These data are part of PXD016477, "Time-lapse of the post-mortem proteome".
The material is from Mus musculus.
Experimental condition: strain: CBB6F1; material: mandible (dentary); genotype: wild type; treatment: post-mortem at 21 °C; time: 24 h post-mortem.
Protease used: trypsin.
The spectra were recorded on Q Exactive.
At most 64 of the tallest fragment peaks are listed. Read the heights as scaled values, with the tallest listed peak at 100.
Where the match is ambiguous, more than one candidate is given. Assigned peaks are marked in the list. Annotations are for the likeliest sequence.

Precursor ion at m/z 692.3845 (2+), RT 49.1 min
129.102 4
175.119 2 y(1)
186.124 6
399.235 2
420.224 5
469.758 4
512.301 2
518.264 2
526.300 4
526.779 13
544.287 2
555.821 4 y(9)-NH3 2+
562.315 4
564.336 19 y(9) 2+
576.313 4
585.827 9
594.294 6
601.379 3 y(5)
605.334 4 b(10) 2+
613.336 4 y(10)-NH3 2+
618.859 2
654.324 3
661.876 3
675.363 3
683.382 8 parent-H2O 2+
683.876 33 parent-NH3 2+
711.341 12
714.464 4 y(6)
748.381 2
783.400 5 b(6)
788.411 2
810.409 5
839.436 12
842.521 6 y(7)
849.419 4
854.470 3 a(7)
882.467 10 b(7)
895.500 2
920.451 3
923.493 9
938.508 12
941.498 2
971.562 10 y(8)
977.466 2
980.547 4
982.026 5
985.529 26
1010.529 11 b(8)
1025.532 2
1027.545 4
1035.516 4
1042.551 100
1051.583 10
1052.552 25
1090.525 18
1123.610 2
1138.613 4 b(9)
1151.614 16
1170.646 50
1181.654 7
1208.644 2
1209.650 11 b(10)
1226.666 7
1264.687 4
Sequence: [+42.0106]-VDREQLVQKAR (0.90)
Modified residues: acetylation on the N-terminus | Theoretical neutral mass: 1382.7630 Da | Mass error: -6.2 ppm | Matched intensity: 25% | Bond coverage: 9 of 10 | Protein match: 14-3-3 protein gamma (Ywhag, P61982)